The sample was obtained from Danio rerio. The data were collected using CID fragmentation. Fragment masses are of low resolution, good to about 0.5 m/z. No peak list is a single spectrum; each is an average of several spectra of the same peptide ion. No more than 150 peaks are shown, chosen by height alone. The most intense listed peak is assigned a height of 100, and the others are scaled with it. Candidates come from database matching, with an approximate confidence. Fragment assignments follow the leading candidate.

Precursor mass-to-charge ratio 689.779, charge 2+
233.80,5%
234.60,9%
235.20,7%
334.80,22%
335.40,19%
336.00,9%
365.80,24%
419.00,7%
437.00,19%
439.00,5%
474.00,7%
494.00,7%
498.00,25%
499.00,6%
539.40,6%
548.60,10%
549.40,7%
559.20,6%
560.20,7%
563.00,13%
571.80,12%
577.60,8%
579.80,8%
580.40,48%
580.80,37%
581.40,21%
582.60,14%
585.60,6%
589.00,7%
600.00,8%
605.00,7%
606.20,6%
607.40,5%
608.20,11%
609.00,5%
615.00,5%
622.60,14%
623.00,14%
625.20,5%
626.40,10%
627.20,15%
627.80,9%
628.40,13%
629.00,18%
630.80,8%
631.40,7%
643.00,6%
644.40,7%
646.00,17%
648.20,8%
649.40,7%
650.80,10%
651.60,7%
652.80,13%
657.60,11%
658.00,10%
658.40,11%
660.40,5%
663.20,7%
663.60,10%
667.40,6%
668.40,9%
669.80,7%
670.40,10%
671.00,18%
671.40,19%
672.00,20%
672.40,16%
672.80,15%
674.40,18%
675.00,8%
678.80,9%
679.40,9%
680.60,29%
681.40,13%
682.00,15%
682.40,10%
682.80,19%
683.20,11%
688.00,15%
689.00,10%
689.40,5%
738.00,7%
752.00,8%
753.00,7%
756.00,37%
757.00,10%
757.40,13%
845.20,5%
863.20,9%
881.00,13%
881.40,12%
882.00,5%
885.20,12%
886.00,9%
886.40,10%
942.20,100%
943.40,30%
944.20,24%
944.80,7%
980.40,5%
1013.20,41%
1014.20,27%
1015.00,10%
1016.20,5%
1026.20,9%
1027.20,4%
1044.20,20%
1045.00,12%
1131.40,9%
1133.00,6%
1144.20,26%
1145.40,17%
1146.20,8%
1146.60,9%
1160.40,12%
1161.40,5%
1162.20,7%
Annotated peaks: 334.80 y3+; 498.00 y4+; 627.20 y5+; 756.00 y6+; 885.20 y7+; 942.20 y8+; 1013.20 y9+; 1160.40 y10+; 580.40 y10++; 365.80 b3+; 437.00 b4+; 494.00 b5+; 623.00 b6+; 752.00 b7+; 881.00 b8+; 1044.20 b9+; 419.00 b4-H2O+; 605.00 b6-H2O+; 1026.20 b9-H2O+; 680.60 precursor-H2O++; 499.00 y4+ isotope; 757.00 y6+ isotope; 1014.20 y9+ isotope; 1027.20 b9-H2O+ isotope; 1045.00 b9+ isotope; 1161.40 y10+ isotope
First choice: SMM[Oxidation]AGEEEYSTK
Estimated confidence: good
Runners-up: SM[Oxidation]MAGEEEYSTK (speculative)
The site of the modification is ambiguous.
Calculated monoisotopic mass: 1377.5428 Da
Matched intensity: 35%